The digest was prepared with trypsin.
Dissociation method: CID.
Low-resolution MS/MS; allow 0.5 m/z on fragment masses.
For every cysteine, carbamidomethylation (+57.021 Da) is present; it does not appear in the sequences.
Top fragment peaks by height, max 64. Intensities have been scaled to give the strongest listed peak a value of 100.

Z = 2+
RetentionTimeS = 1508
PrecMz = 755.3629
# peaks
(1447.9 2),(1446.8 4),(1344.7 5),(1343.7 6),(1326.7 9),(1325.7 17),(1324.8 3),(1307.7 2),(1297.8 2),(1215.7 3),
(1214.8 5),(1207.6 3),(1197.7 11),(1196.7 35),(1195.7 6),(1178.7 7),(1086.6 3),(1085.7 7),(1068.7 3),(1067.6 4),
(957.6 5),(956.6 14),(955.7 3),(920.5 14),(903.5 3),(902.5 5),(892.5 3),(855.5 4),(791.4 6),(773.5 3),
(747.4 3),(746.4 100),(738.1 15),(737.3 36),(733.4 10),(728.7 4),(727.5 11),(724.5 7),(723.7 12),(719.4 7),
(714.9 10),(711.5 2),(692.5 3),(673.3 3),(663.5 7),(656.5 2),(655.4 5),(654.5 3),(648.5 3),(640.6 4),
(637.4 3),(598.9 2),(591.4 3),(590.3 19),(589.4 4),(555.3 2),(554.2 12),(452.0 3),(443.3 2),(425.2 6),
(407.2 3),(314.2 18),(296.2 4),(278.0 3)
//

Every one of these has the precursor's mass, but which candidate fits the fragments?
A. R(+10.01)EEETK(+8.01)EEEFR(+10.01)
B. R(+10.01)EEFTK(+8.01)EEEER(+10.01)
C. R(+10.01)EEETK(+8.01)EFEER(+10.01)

R(+10.01)EEETK(+8.01)EFEER(+10.01), choice C.

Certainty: 99%
Ion assignments: 314.2 [y2+], 443.3 [y3+], 590.3 [y4+], 719.4 [y5+], 855.5 [y6+], 956.6 [y7+], 1085.7 [y8+], 1214.8 [y9+], 1343.7 [y10+], 554.2 [b4+], 655.4 [b5+], 791.4 [b6+], 920.5 [b7+], 1196.7 [b9+], 1325.7 [b10+], 407.2 [b3-H2O+], 637.4 [b5-H2O+], 773.5 [b6-H2O+], 902.5 [b7-H2O+], 1178.7 [b9-H2O+], 1307.7 [b10-H2O+], 892.5 [a7+], 746.4 [parent-H2O++], 555.3 [b4+ isotope], 591.4 [y4+ isotope], 656.5 [b5+ isotope], 957.6 [y7+ isotope], 1086.6 [y8+ isotope], 1197.7 [b9+ isotope], 1215.7 [y9+ isotope], 1344.7 [y10+ isotope]